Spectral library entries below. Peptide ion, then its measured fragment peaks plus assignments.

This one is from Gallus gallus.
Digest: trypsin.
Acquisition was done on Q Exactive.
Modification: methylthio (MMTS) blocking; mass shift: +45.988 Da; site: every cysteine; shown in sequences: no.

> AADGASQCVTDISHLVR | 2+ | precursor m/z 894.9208
(1117.06,100.0%)
(1043.53,75.4%)
(286.12,57.5%)
(1188.59,57.3%) <y10>
(110.07,55.7%) <imm. H>
(385.19,55.2%)
(1403.69,54.5%) <y12>
(940.52,52.6%) <y8>
(169.10,42.4%)
(986.55,42.4%)
(1305.71,41.1%)
(155.08,37.6%)
(1185.60,33.9%)
(357.19,32.6%)
(1039.59,30.2%) <y9>
(315.13,26.8%) <b4>
(724.45,25.7%) <y6>
(790.44,25.5%)
(611.36,25.2%) <y5>
(943.47,25.1%)
(1316.65,23.5%) <y11>
(1057.59,22.4%)
(1518.72,22.1%)
(1204.66,22.1%)
(484.26,20.5%)
(839.47,19.9%) <y7>
(175.12,19.8%) <y1>
(244.09,19.8%) <ADG internal>
(251.10,18.7%)
(141.10,17.5%)
(129.09,16.0%)
(1298.63,14.5%) <y11-H2O>
(216.10,14.3%) <GAS internal>
(759.86,14.0%)
(1034.48,13.5%)
(1000.00,13.5%)
(199.10,13.1%)
(120.08,13.0%)
(577.32,12.9%)
(258.12,11.3%)
(173.09,11.3%)
(159.09,11.2%)
(423.26,11.1%)
(451.25,10.9%)
(524.33,10.6%) <y4>
(143.08,10.5%) <b2>
(1247.51,10.2%) <b13-H2O>
(136.08,10.0%)
(147.11,9.7%)
(223.11,9.6%)
(104.05,9.4%)
(1543.73,9.0%)
(187.11,8.6%)
(456.27,8.5%)
(101.07,8.1%) <imm. Q>
(650.32,8.1%) <y11-NH3++>
(387.26,8.1%)
(171.12,8.0%)
(341.15,7.8%)
(115.09,7.8%) <a2>
(567.30,7.7%)
(1386.65,7.6%) <y12-NH3>
(1320.61,7.6%)
(766.37,7.4%) <y14++>
Confidence: 0.99

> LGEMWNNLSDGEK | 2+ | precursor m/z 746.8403
(300.15,100.0%) <b3>
(876.41,95.4%) <y8>
(1062.48,91.3%) <y9>
(171.11,68.2%) <b2>
(535.24,64.3%) <y5>
(159.09,54.4%) <imm. W>
(333.18,43.5%) <y3>
(762.36,42.2%) <y7>
(102.06,39.8%) <imm. E>
(1193.52,31.7%) <y10>
(187.08,30.0%)
(648.32,28.6%) <y6>
(147.11,22.4%) <y1>
(448.20,22.1%) <y4>
(1379.59,20.5%) <y12>
(130.08,19.7%)
(859.38,18.9%) <y8-NH3>
(104.05,18.8%) <imm. M>
(290.13,15.8%)
(318.11,15.7%) <GEM internal>
(1045.46,14.3%)
(355.20,13.6%)
(143.11,12.5%)
(431.19,11.9%) <b4>
(272.16,11.2%) <a3>
(261.10,10.0%)
(229.09,9.0%) <NN internal>
(730.31,8.8%)
(738.33,8.0%) <precursor-NH3++>
(233.10,7.9%)
(928.45,7.6%)
(185.10,7.1%)
(589.28,7.0%) <a5>
(441.22,6.7%)
(517.23,6.4%) <y5-H2O>
(342.18,6.3%) <NNL internal>
(415.17,6.1%) <WNN internal>
(523.23,6.0%) <y9-NH3++>
(284.10,5.6%)
(617.28,5.5%) <b5>
(1075.52,5.1%)
(572.26,4.9%)
(175.12,4.8%)
(828.33,4.8%) <b7-NH3>
(1322.57,4.7%) <y11>
(258.14,4.6%) <y2-H2O>
(504.19,4.5%) <GEMW internal>
(1176.51,4.5%) <y10-NH3>
(337.19,4.3%)
(389.14,4.2%)
(136.08,4.1%)
(167.08,4.0%)
(887.37,4.0%)
(842.35,3.8%)
(120.08,3.5%)
(1027.43,3.3%)
(202.08,3.3%)
(514.72,3.3%)
(276.16,3.2%) <y2>
(403.20,3.0%)
(531.74,3.0%) <y9++>
(1289.56,2.7%)
(458.20,2.7%)
(614.28,2.6%)
Confidence: 0.99

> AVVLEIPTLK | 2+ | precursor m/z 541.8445
(187.14,100.0%)
(120.08,91.0%)
(557.34,83.3%)
(143.12,58.3%) <a2>
(171.11,53.4%) <b2>
(458.30,49.2%) <y4>
(175.12,41.4%)
(110.07,37.9%)
(414.21,33.5%)
(215.14,31.8%)
(185.14,31.8%)
(753.32,29.1%)
(157.11,27.6%)
(129.09,27.1%)
(460.29,26.0%)
(270.17,24.7%)
(159.09,24.0%)
(205.07,22.1%)
(527.30,21.3%)
(279.16,20.9%)
(813.51,20.8%) <y7>
(141.10,20.8%)
(866.41,20.7%)
(718.38,19.6%)
(534.25,18.0%)
(700.42,16.4%) <y6>
(136.08,15.2%)
(201.11,14.1%)
(647.34,14.1%)
(437.24,14.0%)
(177.10,12.6%)
(258.13,12.5%)
(251.15,12.0%)
(964.33,11.9%)
(147.11,11.8%) <y1>
(102.05,11.7%) <imm. E>
(850.44,11.6%)
(130.07,11.3%)
(213.14,11.1%)
(389.25,10.4%)
(589.33,10.2%)
(235.09,10.1%)
(272.17,9.9%)
(553.22,9.9%)
(253.05,9.7%)
(169.11,9.6%)
(296.15,9.6%)
(199.14,9.5%)
(183.14,9.4%)
(324.16,8.5%)
(594.27,8.4%)
(122.01,8.3%)
(571.38,7.6%) <y5>
(440.29,7.5%) <y4-H2O>
(115.09,7.0%)
(409.24,6.9%)
(404.21,6.8%)
(228.13,6.7%)
(207.11,6.6%)
(255.15,6.5%)
(263.09,6.4%)
(195.10,6.3%)
(173.13,6.2%)
(312.19,5.7%)
Confidence: 0.99

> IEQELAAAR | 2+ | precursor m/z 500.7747
(758.42,100.0%) <y7>
(175.12,69.8%) <y1>
(215.14,63.5%) <a2>
(630.36,56.5%) <y6>
(388.23,50.8%) <y4>
(317.21,47.1%)
(887.46,41.7%) <y8>
(218.15,40.3%)
(370.70,39.8%) <y7-H2O++>
(185.13,37.6%) <LA internal>
(284.20,33.5%)
(129.09,31.9%)
(243.14,31.8%) <b2>
(147.11,27.6%)
(482.24,26.7%)
(741.39,24.5%) <y7-NH3>
(240.10,23.7%)
(258.11,19.5%)
(157.13,18.3%)
(246.16,18.1%) <y2>
(110.07,16.6%)
(102.05,16.5%) <imm. E>
(439.24,13.7%)
(869.45,13.2%) <y8-H2O>
(385.19,11.5%)
(237.13,10.2%)
(130.08,10.1%)
(369.14,9.6%)
(197.13,8.4%)
(166.06,8.1%)
(402.22,7.6%)
(300.17,5.8%) <y3-NH3>
(220.10,5.7%)
(136.08,5.7%)
(612.35,5.5%) <y6-H2O>
(143.10,4.7%)
(112.09,4.5%) <imm. R-NH3>
(288.18,4.1%)
(187.14,3.5%)
(209.14,3.2%)
(126.06,3.2%)
Confidence: 0.99